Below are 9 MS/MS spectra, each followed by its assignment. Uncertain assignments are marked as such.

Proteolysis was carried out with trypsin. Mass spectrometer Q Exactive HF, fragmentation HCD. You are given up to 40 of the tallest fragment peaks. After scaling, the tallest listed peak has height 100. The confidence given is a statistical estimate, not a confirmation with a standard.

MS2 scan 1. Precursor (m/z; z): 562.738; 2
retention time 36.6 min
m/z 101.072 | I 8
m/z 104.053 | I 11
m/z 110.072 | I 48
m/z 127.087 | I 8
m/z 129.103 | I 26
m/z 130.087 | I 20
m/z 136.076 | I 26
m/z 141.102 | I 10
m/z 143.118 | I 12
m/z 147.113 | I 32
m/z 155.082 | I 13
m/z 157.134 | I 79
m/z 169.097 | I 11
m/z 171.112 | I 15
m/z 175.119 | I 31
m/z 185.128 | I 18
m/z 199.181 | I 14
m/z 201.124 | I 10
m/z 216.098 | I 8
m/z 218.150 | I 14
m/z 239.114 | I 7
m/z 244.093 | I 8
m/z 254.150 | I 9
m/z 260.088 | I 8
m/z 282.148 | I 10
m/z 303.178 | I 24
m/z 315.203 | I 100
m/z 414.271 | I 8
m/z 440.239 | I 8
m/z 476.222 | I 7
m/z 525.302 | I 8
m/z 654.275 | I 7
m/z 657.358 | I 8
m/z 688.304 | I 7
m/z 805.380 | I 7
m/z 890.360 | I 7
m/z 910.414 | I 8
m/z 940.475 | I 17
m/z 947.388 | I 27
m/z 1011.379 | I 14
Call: IGSDEM(ox)WDR (fairly high)
Mods: oxidation on M6; Molecular formula: C46H69N13O18S; Monoisotopic mass: 1123.4604 Da; Bond coverage: 4 of 8; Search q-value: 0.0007; Neutral mass: 1123.461 Da
Fragment assignments:
m/z 101.072 | I 8 | ann ?
m/z 104.053 | I 11 | ann M immonium
m/z 110.072 | I 48 | ann ?
m/z 127.087 | I 8 | ann ?
m/z 129.103 | I 26 | ann ?
m/z 130.087 | I 20 | ann ?
m/z 136.076 | I 26 | ann ?
m/z 141.102 | I 10 | ann ?
m/z 143.118 | I 12 | ann a2
m/z 147.113 | I 32 | ann ?
m/z 155.082 | I 13 | ann ?
m/z 157.134 | I 79 | ann ?
m/z 169.097 | I 11 | ann ?
m/z 171.112 | I 15 | ann b2
m/z 175.119 | I 31 | ann y1
m/z 185.128 | I 18 | ann ?
m/z 199.181 | I 14 | ann ?
m/z 201.124 | I 10 | ann ?
m/z 216.098 | I 8 | ann ?
m/z 218.150 | I 14 | ann ?
m/z 239.114 | I 7 | ann ?
m/z 244.093 | I 8 | ann ?
m/z 254.150 | I 9 | ann ?
m/z 260.088 | I 8 | ann ?
m/z 282.148 | I 10 | ann ?
m/z 303.178 | I 24 | ann ?
m/z 315.203 | I 100 | ann ?
m/z 414.271 | I 8 | ann ?
m/z 440.239 | I 8 | ann ?
m/z 476.222 | I 7 | ann y3
m/z 525.302 | I 8 | ann ?
m/z 654.275 | I 7 | ann ?
m/z 657.358 | I 8 | ann ?
m/z 688.304 | I 7 | ann y5-CH4SO
m/z 805.380 | I 7 | ann ?
m/z 890.360 | I 7 | ann y7-CH4SO
m/z 910.414 | I 8 | ann ?
m/z 940.475 | I 17 | ann ?
m/z 947.388 | I 27 | ann y8-CH4SO
m/z 1011.379 | I 14 | ann y8

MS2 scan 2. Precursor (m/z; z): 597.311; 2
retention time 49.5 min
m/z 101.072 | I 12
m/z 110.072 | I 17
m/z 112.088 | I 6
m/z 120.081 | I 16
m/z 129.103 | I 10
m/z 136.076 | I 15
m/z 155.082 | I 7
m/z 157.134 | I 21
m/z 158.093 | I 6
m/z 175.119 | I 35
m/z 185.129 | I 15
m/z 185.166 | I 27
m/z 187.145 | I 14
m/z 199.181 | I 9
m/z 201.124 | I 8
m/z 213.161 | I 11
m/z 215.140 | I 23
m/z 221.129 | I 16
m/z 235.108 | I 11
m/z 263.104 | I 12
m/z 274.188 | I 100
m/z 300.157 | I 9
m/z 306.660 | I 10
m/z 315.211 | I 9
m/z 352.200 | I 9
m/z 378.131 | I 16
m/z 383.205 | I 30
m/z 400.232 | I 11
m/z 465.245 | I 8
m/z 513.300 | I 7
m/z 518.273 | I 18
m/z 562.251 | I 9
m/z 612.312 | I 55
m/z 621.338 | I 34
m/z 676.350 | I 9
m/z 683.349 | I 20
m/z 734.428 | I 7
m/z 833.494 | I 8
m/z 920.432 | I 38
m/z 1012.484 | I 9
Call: RVFDMGVDVR (fairly high)
Mods: none; Molecular formula: C51H84N16O15S; Monoisotopic mass: 1192.6023 Da; Bond coverage: 3 of 9; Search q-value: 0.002; Neutral mass: 1192.607 Da
Fragment assignments:
m/z 101.072 | I 12 | ann ?
m/z 110.072 | I 17 | ann ?
m/z 112.088 | I 6 | ann R-NH3 immonium
m/z 120.081 | I 16 | ann F immonium
m/z 129.103 | I 10 | ann ?
m/z 136.076 | I 15 | ann ?
m/z 155.082 | I 7 | ann ?
m/z 157.134 | I 21 | ann ?
m/z 158.093 | I 6 | ann y1-NH3
m/z 175.119 | I 35 | ann y1
m/z 185.129 | I 15 | ann ?
m/z 185.166 | I 27 | ann ?
m/z 187.145 | I 14 | ann ?
m/z 199.181 | I 9 | ann ?
m/z 201.124 | I 8 | ann ?
m/z 213.161 | I 11 | ann ?
m/z 215.140 | I 23 | ann ?
m/z 221.129 | I 16 | ann ?
m/z 235.108 | I 11 | ann ?
m/z 263.104 | I 12 | ann ?
m/z 274.188 | I 100 | ann y2
m/z 300.157 | I 9 | ann ?
m/z 306.660 | I 10 | ann ?
m/z 315.211 | I 9 | ann ?
m/z 352.200 | I 9 | ann ?
m/z 378.131 | I 16 | ann ?
m/z 383.205 | I 30 | ann ?
m/z 400.232 | I 11 | ann ?
m/z 465.245 | I 8 | ann ?
m/z 513.300 | I 7 | ann ?
m/z 518.273 | I 18 | ann b4
m/z 562.251 | I 9 | ann ?
m/z 612.312 | I 55 | ann ?
m/z 621.338 | I 34 | ann ?
m/z 676.350 | I 9 | ann y6
m/z 683.349 | I 20 | ann ?
m/z 734.428 | I 7 | ann ?
m/z 833.494 | I 8 | ann ?
m/z 920.432 | I 38 | ann b8
m/z 1012.484 | I 9 | ann ?

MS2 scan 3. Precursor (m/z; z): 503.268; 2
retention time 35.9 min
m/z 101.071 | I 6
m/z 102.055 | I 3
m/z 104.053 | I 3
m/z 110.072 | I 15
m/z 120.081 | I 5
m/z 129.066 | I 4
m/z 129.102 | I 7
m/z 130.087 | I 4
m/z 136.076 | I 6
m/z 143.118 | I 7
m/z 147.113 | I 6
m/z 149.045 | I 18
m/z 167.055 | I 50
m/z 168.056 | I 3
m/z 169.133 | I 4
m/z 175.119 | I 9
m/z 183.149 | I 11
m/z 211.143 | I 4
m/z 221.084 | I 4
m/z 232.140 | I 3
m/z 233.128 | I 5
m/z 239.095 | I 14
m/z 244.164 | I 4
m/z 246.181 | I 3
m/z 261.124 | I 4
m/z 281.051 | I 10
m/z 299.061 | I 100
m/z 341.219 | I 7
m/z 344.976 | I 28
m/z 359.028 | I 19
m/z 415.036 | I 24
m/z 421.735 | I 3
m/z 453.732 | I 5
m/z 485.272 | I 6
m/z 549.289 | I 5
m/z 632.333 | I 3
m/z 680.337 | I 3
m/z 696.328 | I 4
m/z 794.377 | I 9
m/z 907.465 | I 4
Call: VPIM(ox)IDSSK (fairly high)
Mods: oxidation on M4; Molecular formula: C43H76N10O15S; Monoisotopic mass: 1004.5212 Da; Bond coverage: 4 of 8; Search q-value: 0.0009; Neutral mass: 1004.521 Da
Fragment assignments:
m/z 101.071 | I 6 | ann ?
m/z 102.055 | I 3 | ann ?
m/z 104.053 | I 3 | ann M immonium
m/z 110.072 | I 15 | ann ?
m/z 120.081 | I 5 | ann ?
m/z 129.066 | I 4 | ann ?
m/z 129.102 | I 7 | ann y1-H2O
m/z 130.087 | I 4 | ann y1-NH3
m/z 136.076 | I 6 | ann ?
m/z 143.118 | I 7 | ann ?
m/z 147.113 | I 6 | ann y1
m/z 149.045 | I 18 | ann ?
m/z 167.055 | I 50 | ann ?
m/z 168.056 | I 3 | ann ?
m/z 169.133 | I 4 | ann a2
m/z 175.119 | I 9 | ann ?
m/z 183.149 | I 11 | ann ?
m/z 211.143 | I 4 | ann ?
m/z 221.084 | I 4 | ann ?
m/z 232.140 | I 3 | ann ?
m/z 233.128 | I 5 | ann ?
m/z 239.095 | I 14 | ann ?
m/z 244.164 | I 4 | ann ?
m/z 246.181 | I 3 | ann ?
m/z 261.124 | I 4 | ann ?
m/z 281.051 | I 10 | ann ?
m/z 299.061 | I 100 | ann ?
m/z 341.219 | I 7 | ann ?
m/z 344.976 | I 28 | ann ?
m/z 359.028 | I 19 | ann ?
m/z 415.036 | I 24 | ann ?
m/z 421.735 | I 3 | ann y8-CH4SO++
m/z 453.732 | I 5 | ann y8++
m/z 485.272 | I 6 | ann ?
m/z 549.289 | I 5 | ann y5
m/z 632.333 | I 3 | ann ?
m/z 680.337 | I 3 | ann ?
m/z 696.328 | I 4 | ann y6
m/z 794.377 | I 9 | ann ?
m/z 907.465 | I 4 | ann ?

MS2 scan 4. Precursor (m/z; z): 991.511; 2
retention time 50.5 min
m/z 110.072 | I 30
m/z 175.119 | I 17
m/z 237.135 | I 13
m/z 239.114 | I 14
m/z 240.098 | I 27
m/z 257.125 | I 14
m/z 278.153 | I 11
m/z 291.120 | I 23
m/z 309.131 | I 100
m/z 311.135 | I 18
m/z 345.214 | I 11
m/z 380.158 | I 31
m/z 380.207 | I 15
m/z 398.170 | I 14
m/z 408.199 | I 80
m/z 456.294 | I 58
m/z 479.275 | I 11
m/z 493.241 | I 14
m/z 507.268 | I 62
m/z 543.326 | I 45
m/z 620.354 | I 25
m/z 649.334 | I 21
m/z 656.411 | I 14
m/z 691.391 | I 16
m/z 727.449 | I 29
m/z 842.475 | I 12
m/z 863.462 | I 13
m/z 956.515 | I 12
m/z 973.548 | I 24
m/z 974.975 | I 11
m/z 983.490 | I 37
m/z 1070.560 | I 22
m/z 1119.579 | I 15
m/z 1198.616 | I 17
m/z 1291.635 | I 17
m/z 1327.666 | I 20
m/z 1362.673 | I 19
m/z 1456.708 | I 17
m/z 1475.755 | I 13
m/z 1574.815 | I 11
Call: NGHVVIAGDGQATLGNTVMK (fairly high)
Mods: none; Molecular formula: C83H140N26O28S; Monoisotopic mass: 1981.0051 Da; Bond coverage: 9 of 19; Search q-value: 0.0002; Neutral mass: 1981.007 Da
Fragment assignments:
m/z 110.072 | I 30 | ann H immonium
m/z 175.119 | I 17 | ann ?
m/z 237.135 | I 13 | ann int. HV
m/z 239.114 | I 14 | ann ?
m/z 240.098 | I 27 | ann ?
m/z 257.125 | I 14 | ann int. GQA
m/z 278.153 | I 11 | ann y2
m/z 291.120 | I 23 | ann b3-H2O
m/z 309.131 | I 100 | ann b3
m/z 311.135 | I 18 | ann ?
m/z 345.214 | I 11 | ann ?
m/z 380.158 | I 31 | ann ?
m/z 380.207 | I 15 | ann a4
m/z 398.170 | I 14 | ann ?
m/z 408.199 | I 80 | ann b4
m/z 456.294 | I 58 | ann ?
m/z 479.275 | I 11 | ann a5
m/z 493.241 | I 14 | ann ?
m/z 507.268 | I 62 | ann b5
m/z 543.326 | I 45 | ann ?
m/z 620.354 | I 25 | ann b6
m/z 649.334 | I 21 | ann y6
m/z 656.411 | I 14 | ann ?
m/z 691.391 | I 16 | ann b7
m/z 727.449 | I 29 | ann ?
m/z 842.475 | I 12 | ann ?
m/z 863.462 | I 13 | ann y8
m/z 956.515 | I 12 | ann ?
m/z 973.548 | I 24 | ann ?
m/z 974.975 | I 11 | ann ?
m/z 983.490 | I 37 | ann ?
m/z 1070.560 | I 22 | ann ?
m/z 1119.579 | I 15 | ann y11
m/z 1198.616 | I 17 | ann ?
m/z 1291.635 | I 17 | ann y13
m/z 1327.666 | I 20 | ann ?
m/z 1362.673 | I 19 | ann y14
m/z 1456.708 | I 17 | ann ?
m/z 1475.755 | I 13 | ann y15
m/z 1574.815 | I 11 | ann y16

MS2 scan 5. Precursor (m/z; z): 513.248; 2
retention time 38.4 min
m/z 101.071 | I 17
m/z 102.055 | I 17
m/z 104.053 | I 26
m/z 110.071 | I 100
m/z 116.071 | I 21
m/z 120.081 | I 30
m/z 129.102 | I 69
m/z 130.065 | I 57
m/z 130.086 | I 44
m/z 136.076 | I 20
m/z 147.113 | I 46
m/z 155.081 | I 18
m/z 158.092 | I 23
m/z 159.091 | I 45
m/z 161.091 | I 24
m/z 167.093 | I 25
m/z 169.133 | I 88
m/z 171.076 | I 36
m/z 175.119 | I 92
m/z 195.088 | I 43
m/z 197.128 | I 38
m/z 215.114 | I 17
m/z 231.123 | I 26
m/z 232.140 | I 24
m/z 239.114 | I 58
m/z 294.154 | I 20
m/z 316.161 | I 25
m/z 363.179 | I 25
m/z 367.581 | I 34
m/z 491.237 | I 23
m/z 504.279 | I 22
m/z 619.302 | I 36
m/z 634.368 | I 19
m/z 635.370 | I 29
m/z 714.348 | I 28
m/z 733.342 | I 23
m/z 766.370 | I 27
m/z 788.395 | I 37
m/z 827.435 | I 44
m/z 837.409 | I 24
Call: TSAFDVTER (high)
Mods: none; Molecular formula: C43H68N12O17; Monoisotopic mass: 1024.4825 Da; Bond coverage: 5 of 8; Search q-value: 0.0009; Neutral mass: 1024.481 Da
Fragment assignments:
m/z 101.071 | I 17 | ann ?
m/z 102.055 | I 17 | ann E immonium
m/z 104.053 | I 26 | ann ?
m/z 110.071 | I 100 | ann ?
m/z 116.071 | I 21 | ann ?
m/z 120.081 | I 30 | ann F immonium
m/z 129.102 | I 69 | ann ?
m/z 130.065 | I 57 | ann ?
m/z 130.086 | I 44 | ann ?
m/z 136.076 | I 20 | ann ?
m/z 147.113 | I 46 | ann ?
m/z 155.081 | I 18 | ann ?
m/z 158.092 | I 23 | ann y1-NH3
m/z 159.091 | I 45 | ann ?
m/z 161.091 | I 24 | ann a2
m/z 167.093 | I 25 | ann ?
m/z 169.133 | I 88 | ann ?
m/z 171.076 | I 36 | ann b2-H2O
m/z 175.119 | I 92 | ann y1
m/z 195.088 | I 43 | ann ?
m/z 197.128 | I 38 | ann ?
m/z 215.114 | I 17 | ann ?
m/z 231.123 | I 26 | ann ?
m/z 232.140 | I 24 | ann ?
m/z 239.114 | I 58 | ann ?
m/z 294.154 | I 20 | ann ?
m/z 316.161 | I 25 | ann ?
m/z 363.179 | I 25 | ann ?
m/z 367.581 | I 34 | ann ?
m/z 491.237 | I 23 | ann ?
m/z 504.279 | I 22 | ann y4
m/z 619.302 | I 36 | ann y5
m/z 634.368 | I 19 | ann ?
m/z 635.370 | I 29 | ann ?
m/z 714.348 | I 28 | ann ?
m/z 733.342 | I 23 | ann ?
m/z 766.370 | I 27 | ann y6
m/z 788.395 | I 37 | ann ?
m/z 827.435 | I 44 | ann ?
m/z 837.409 | I 24 | ann y7

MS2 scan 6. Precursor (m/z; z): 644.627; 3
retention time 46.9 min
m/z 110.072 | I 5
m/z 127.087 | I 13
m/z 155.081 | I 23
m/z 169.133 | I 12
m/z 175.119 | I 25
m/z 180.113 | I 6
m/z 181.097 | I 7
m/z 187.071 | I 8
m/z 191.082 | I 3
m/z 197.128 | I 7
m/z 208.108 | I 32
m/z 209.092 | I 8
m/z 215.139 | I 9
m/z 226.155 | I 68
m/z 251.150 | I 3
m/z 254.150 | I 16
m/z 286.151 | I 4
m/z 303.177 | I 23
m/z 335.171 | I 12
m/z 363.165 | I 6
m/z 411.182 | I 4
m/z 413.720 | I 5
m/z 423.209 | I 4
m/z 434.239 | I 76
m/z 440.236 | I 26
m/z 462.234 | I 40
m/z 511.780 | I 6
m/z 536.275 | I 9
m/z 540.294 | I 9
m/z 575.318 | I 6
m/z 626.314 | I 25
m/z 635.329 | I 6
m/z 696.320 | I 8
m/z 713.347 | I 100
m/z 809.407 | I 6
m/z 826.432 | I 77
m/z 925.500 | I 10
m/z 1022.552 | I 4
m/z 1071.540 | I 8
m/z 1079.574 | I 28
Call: ELGEMDDAPDENEALKR (low)
Neutral mass: 1930.859 Da
Fragment assignments:
m/z 110.072 | I 5 | ann ?
m/z 127.087 | I 13 | ann ?
m/z 155.081 | I 23 | ann ?
m/z 169.133 | I 12 | ann ?
m/z 175.119 | I 25 | ann y1
m/z 180.113 | I 6 | ann ?
m/z 181.097 | I 7 | ann ?
m/z 187.071 | I 8 | ann ?
m/z 191.082 | I 3 | ann ?
m/z 197.128 | I 7 | ann ?
m/z 208.108 | I 32 | ann ?
m/z 209.092 | I 8 | ann ?
m/z 215.139 | I 9 | ann a2
m/z 226.155 | I 68 | ann ?
m/z 251.150 | I 3 | ann ?
m/z 254.150 | I 16 | ann ?
m/z 286.151 | I 4 | ann ?
m/z 303.177 | I 23 | ann ?
m/z 335.171 | I 12 | ann ?
m/z 363.165 | I 6 | ann ?
m/z 411.182 | I 4 | ann b4-H2O
m/z 413.720 | I 5 | ann ?
m/z 423.209 | I 4 | ann ?
m/z 434.239 | I 76 | ann ?
m/z 440.236 | I 26 | ann ?
m/z 462.234 | I 40 | ann ?
m/z 511.780 | I 6 | ann ?
m/z 536.275 | I 9 | ann y9++
m/z 540.294 | I 9 | ann ?
m/z 575.318 | I 6 | ann ?
m/z 626.314 | I 25 | ann ?
m/z 635.329 | I 6 | ann ?
m/z 696.320 | I 8 | ann ?
m/z 713.347 | I 100 | ann ?
m/z 809.407 | I 6 | ann ?
m/z 826.432 | I 77 | ann ?
m/z 925.500 | I 10 | ann ?
m/z 1022.552 | I 4 | ann ?
m/z 1071.540 | I 8 | ann y9
m/z 1079.574 | I 28 | ann ?

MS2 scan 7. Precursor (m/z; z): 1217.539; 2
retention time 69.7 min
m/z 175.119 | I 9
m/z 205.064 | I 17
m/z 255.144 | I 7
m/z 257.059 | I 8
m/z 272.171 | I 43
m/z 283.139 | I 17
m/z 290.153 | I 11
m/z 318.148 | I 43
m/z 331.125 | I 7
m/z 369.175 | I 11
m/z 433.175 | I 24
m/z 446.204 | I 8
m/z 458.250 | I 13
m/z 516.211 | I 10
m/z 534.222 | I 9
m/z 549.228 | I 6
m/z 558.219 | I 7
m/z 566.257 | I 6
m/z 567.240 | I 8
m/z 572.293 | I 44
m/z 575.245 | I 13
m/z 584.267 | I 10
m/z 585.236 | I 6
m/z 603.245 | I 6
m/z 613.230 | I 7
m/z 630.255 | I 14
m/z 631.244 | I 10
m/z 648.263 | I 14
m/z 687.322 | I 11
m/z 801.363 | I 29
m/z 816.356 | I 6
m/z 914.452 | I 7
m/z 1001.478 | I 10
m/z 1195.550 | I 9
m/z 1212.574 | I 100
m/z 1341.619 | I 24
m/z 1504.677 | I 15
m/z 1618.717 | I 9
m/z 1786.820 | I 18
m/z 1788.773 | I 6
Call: M(ox)GIDTNPANYEPNSINDNWPR (high)
Mods: oxidation on M1; Molecular formula: C103H152N30O37S; Monoisotopic mass: 2433.0655 Da; Bond coverage: 17 of 20; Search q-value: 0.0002; Neutral mass: 2433.063 Da
Fragment assignments:
m/z 175.119 | I 9 | ann y1
m/z 205.064 | I 17 | ann b2
m/z 255.144 | I 7 | ann y2-NH3
m/z 257.059 | I 8 | ann ?
m/z 272.171 | I 43 | ann y2
m/z 283.139 | I 17 | ann int. NPA
m/z 290.153 | I 11 | ann a3
m/z 318.148 | I 43 | ann b3
m/z 331.125 | I 7 | ann int. DTN
m/z 369.175 | I 11 | ann b4-CH4SO
m/z 433.175 | I 24 | ann b4
m/z 446.204 | I 8 | ann int. PANY
m/z 458.250 | I 13 | ann y3
m/z 516.211 | I 10 | ann b5-H2O
m/z 534.222 | I 9 | ann b5
m/z 549.228 | I 6 | ann ?
m/z 558.219 | I 7 | ann ?
m/z 566.257 | I 6 | ann ?
m/z 567.240 | I 8 | ann ?
m/z 572.293 | I 44 | ann y4
m/z 575.245 | I 13 | ann int. PANYE
m/z 584.267 | I 10 | ann b6-CH4SO
m/z 585.236 | I 6 | ann ?
m/z 603.245 | I 6 | ann ?
m/z 613.230 | I 7 | ann ?
m/z 630.255 | I 14 | ann b6-H2O
m/z 631.244 | I 10 | ann b6-NH3
m/z 648.263 | I 14 | ann b6
m/z 687.322 | I 11 | ann y5
m/z 801.363 | I 29 | ann y6
m/z 816.356 | I 6 | ann b8
m/z 914.452 | I 7 | ann y7
m/z 1001.478 | I 10 | ann y8
m/z 1195.550 | I 9 | ann y10-NH3
m/z 1212.574 | I 100 | ann y10
m/z 1341.619 | I 24 | ann y11
m/z 1504.677 | I 15 | ann y12
m/z 1618.717 | I 9 | ann y13
m/z 1786.820 | I 18 | ann y15
m/z 1788.773 | I 6 | ann ?

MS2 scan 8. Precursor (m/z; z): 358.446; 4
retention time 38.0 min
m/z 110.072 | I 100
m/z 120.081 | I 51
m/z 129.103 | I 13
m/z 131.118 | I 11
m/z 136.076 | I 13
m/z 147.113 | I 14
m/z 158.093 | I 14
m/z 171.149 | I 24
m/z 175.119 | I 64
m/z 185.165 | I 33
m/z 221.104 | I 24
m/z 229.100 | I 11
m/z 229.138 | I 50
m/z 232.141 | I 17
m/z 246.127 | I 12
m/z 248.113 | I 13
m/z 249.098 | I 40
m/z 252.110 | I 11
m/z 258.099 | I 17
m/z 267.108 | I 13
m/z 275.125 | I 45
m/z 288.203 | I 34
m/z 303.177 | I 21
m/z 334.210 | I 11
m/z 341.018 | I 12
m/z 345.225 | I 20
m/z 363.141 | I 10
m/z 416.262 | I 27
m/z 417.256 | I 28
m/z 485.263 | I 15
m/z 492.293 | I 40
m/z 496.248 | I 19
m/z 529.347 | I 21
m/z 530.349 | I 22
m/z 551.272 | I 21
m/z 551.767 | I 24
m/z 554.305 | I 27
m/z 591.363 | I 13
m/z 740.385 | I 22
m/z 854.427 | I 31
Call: VVIQHNWHELR (high)
Mods: none; Molecular formula: C65H99N21O16; Monoisotopic mass: 1429.7579 Da; Bond coverage: 6 of 10; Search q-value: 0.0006; Neutral mass: 1429.755 Da
Fragment assignments:
m/z 110.072 | I 100 | ann H immonium
m/z 120.081 | I 51 | ann ?
m/z 129.103 | I 13 | ann ?
m/z 131.118 | I 11 | ann ?
m/z 136.076 | I 13 | ann ?
m/z 147.113 | I 14 | ann ?
m/z 158.093 | I 14 | ann y1-NH3
m/z 171.149 | I 24 | ann a2
m/z 175.119 | I 64 | ann y1
m/z 185.165 | I 33 | ann ?
m/z 221.104 | I 24 | ann ?
m/z 229.100 | I 11 | ann ?
m/z 229.138 | I 50 | ann ?
m/z 232.141 | I 17 | ann ?
m/z 246.127 | I 12 | ann ?
m/z 248.113 | I 13 | ann ?
m/z 249.098 | I 40 | ann ?
m/z 252.110 | I 11 | ann ?
m/z 258.099 | I 17 | ann ?
m/z 267.108 | I 13 | ann ?
m/z 275.125 | I 45 | ann ?
m/z 288.203 | I 34 | ann y2
m/z 303.177 | I 21 | ann ?
m/z 334.210 | I 11 | ann ?
m/z 341.018 | I 12 | ann ?
m/z 345.225 | I 20 | ann ?
m/z 363.141 | I 10 | ann ?
m/z 416.262 | I 27 | ann ?
m/z 417.256 | I 28 | ann ?
m/z 485.263 | I 15 | ann ?
m/z 492.293 | I 40 | ann ?
m/z 496.248 | I 19 | ann y7++
m/z 529.347 | I 21 | ann ?
m/z 530.349 | I 22 | ann ?
m/z 551.272 | I 21 | ann y8-H2O++
m/z 551.767 | I 24 | ann y8-NH3++
m/z 554.305 | I 27 | ann y4
m/z 591.363 | I 13 | ann ?
m/z 740.385 | I 22 | ann y5
m/z 854.427 | I 31 | ann y6

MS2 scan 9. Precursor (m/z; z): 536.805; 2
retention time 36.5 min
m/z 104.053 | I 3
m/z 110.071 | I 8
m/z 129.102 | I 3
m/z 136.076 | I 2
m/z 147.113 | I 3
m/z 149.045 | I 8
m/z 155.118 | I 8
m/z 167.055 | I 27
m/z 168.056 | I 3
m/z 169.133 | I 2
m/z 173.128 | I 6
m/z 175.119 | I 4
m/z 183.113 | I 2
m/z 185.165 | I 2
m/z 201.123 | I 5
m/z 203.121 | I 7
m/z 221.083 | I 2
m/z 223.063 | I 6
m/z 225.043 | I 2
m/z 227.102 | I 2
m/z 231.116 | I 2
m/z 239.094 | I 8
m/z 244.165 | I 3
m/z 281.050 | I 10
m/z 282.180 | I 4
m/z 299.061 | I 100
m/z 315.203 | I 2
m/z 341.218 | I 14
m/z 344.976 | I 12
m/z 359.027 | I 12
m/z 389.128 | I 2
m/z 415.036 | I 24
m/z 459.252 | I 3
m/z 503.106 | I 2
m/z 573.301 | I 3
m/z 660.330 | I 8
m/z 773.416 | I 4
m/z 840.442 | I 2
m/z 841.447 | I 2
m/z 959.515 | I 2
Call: ISVISGGPGTGK (fairly high)
Mods: none; Molecular formula: C46H81N13O16; Monoisotopic mass: 1071.5924 Da; Bond coverage: 7 of 11; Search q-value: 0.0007; Neutral mass: 1071.595 Da
Fragment assignments:
m/z 104.053 | I 3 | ann ?
m/z 110.071 | I 8 | ann ?
m/z 129.102 | I 3 | ann y1-H2O
m/z 136.076 | I 2 | ann ?
m/z 147.113 | I 3 | ann y1
m/z 149.045 | I 8 | ann ?
m/z 155.118 | I 8 | ann ?
m/z 167.055 | I 27 | ann ?
m/z 168.056 | I 3 | ann ?
m/z 169.133 | I 2 | ann ?
m/z 173.128 | I 6 | ann a2
m/z 175.119 | I 4 | ann ?
m/z 183.113 | I 2 | ann b2-H2O
m/z 185.165 | I 2 | ann ?
m/z 201.123 | I 5 | ann b2
m/z 203.121 | I 7 | ann ?
m/z 221.083 | I 2 | ann ?
m/z 223.063 | I 6 | ann ?
m/z 225.043 | I 2 | ann ?
m/z 227.102 | I 2 | ann ?
m/z 231.116 | I 2 | ann ?
m/z 239.094 | I 8 | ann ?
m/z 244.165 | I 3 | ann ?
m/z 281.050 | I 10 | ann ?
m/z 282.180 | I 4 | ann b3-H2O
m/z 299.061 | I 100 | ann ?
m/z 315.203 | I 2 | ann ?
m/z 341.218 | I 14 | ann ?
m/z 344.976 | I 12 | ann ?
m/z 359.027 | I 12 | ann ?
m/z 389.128 | I 2 | ann ?
m/z 415.036 | I 24 | ann ?
m/z 459.252 | I 3 | ann y5
m/z 503.106 | I 2 | ann ?
m/z 573.301 | I 3 | ann y7
m/z 660.330 | I 8 | ann y8
m/z 773.416 | I 4 | ann y9
m/z 840.442 | I 2 | ann ?
m/z 841.447 | I 2 | ann ?
m/z 959.515 | I 2 | ann y11